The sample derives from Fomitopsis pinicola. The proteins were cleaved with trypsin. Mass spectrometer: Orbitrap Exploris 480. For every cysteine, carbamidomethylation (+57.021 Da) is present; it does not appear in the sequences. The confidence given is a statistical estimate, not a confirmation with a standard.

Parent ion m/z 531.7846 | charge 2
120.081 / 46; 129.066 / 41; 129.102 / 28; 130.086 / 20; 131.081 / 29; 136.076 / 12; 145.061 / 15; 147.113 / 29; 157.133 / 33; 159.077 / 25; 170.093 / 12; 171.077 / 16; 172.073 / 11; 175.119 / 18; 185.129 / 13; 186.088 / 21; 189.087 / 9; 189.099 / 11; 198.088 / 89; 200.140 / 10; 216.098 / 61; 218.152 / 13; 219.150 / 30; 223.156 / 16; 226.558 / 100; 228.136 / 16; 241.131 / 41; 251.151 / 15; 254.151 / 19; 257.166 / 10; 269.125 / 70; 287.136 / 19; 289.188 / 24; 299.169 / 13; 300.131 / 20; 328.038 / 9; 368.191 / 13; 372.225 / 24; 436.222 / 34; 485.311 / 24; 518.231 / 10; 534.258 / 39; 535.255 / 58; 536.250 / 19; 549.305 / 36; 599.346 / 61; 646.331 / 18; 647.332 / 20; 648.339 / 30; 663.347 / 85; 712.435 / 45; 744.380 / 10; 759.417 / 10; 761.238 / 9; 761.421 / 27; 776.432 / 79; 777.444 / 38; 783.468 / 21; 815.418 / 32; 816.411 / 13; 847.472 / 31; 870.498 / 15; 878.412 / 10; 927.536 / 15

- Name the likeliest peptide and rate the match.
  AGSALNLM(+15.99)AAK [high, 99%]

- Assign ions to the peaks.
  [(147.113, "y1"), (218.152, "y2"), (289.188, "y3"), (436.222, "y4"), (549.305, "y5"), (663.347, "y6"), (776.432, "y7"), (847.472, "y8"), (129.066, "b2"), (216.098, "b3"), (287.136, "b4"), (129.102, "y1-H2O"), (130.086, "y1-NH3"), (200.140, "y2-H2O"), (372.225, "y4-CH4SO"), (485.311, "y5-CH4SO"), (646.331, "y6-NH3"), (712.435, "y7-CH4SO"), (759.417, "y7-NH3"), (783.468, "y8-CH4SO"), (198.088, "b3-H2O"), (269.125, "b4-H2O"), (299.169, "int ALN")]